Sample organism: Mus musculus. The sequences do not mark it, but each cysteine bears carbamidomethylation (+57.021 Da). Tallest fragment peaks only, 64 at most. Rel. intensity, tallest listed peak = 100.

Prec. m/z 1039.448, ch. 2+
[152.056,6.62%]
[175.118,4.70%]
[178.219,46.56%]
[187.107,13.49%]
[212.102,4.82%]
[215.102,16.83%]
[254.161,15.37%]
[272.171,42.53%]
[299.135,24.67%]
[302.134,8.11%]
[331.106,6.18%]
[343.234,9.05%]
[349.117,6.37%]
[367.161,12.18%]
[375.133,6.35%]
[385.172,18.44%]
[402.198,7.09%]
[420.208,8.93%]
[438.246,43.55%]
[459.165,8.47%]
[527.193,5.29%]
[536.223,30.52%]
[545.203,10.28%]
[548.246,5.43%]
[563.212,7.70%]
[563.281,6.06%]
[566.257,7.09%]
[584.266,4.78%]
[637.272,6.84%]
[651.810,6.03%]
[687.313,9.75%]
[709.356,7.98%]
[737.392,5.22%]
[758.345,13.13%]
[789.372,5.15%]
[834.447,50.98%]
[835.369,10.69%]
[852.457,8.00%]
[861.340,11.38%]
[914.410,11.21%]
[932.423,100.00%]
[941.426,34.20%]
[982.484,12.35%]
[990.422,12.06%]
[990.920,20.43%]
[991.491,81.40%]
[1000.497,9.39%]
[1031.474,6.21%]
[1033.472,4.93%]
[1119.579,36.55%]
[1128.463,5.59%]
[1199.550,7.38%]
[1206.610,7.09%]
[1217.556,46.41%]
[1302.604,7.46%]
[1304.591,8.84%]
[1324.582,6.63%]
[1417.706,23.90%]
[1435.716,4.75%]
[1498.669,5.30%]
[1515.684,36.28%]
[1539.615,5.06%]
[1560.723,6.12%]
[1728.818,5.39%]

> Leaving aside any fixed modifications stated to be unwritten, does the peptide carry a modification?
The answer is yes: phosphorylation on S17.

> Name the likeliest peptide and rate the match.
DVSTCPNSPSTPPTTPS(ph)PR
Conf.: confident

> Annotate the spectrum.
- y1, 175.118
- a2, 187.107
- int PN, 212.102
- b2, 215.102
- y2-H2O, 254.161
- y2, 272.171
- int PNS, 299.135
- b3, 302.134
- int STC-H2O, 331.106
- int STC, 349.117
- b4-H2O, 385.172
- y4-H3PO4, 438.246
- int CPNS, 459.165
- y4, 536.223
- b5-H2O, 545.203
- b5, 563.212
- int PNSPST, 584.266
- y5, 637.272
- y14-H3PO4++, 709.356
- y7-H3PO4, 737.392
- y14++, 758.345
- y15-H3PO4++, 789.372
- y8-H3PO4, 834.447
- y7, 835.369
- b8, 861.340
- y8-H2O, 914.410
- y8, 932.423
- y9, 1033.472
- y11-H3PO4, 1119.579
- b11-H2O, 1128.463
- y11-H2O, 1199.550
- y12-H3PO4, 1206.610
- y11, 1217.556
- y12, 1304.591
- y14-H3PO4, 1417.706
- y14-NH3, 1498.669
- y14, 1515.684

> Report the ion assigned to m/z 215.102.
m/z 215.102 is assigned as b2, that is, the first 2 residues (DV), charge 1+.

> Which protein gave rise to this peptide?
Son of sevenless homolog 2 (Sos2, Q02384), residues 1252 to 1270.

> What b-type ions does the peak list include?
b2, b3, b5 and b8.

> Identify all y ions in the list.
y1, y2, y4, y5, y7, y8, y9, y11, y12 and y14.